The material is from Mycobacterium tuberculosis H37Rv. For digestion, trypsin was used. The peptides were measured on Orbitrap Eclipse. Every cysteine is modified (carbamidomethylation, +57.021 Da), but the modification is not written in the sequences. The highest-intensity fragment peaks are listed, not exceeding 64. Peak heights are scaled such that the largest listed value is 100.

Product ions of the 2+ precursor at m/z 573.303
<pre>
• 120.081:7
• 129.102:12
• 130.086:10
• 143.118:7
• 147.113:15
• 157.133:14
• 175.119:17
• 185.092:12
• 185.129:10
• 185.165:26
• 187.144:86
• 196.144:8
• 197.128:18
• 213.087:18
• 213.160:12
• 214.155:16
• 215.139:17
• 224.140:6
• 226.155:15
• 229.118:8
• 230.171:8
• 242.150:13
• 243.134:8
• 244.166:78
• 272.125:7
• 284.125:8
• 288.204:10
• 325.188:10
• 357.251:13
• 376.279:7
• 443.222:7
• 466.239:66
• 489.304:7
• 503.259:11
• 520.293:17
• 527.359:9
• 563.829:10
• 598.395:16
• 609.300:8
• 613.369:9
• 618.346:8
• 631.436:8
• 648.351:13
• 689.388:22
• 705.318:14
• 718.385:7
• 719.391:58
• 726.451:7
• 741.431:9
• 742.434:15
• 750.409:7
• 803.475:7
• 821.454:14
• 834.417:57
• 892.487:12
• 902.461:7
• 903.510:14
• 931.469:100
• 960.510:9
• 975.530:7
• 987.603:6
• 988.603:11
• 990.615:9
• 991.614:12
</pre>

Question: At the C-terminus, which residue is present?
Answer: Residue: arginine (R).

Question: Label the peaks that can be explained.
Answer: 175.119 (y1 +R), 520.293 (y4 +TLM), 648.351 (y5 +Q), 719.391 (y6 +A), 834.417 (y7 +D), 931.469 (y8 +P), 466.239 (y8 2+), 215.139 (b2 +TI), 197.128 (b2-H2O), 187.144 (a2), 185.092 (int PD-CO), 213.087 (int PD), 284.125 (int PDA)

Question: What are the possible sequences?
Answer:
1. TIPDAQTLMR - 0.99

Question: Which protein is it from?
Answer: Probable restriction system protein Mrr (mrr, I6Y9K2), residues 2 to 11.

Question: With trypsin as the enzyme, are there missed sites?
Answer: Count: 0.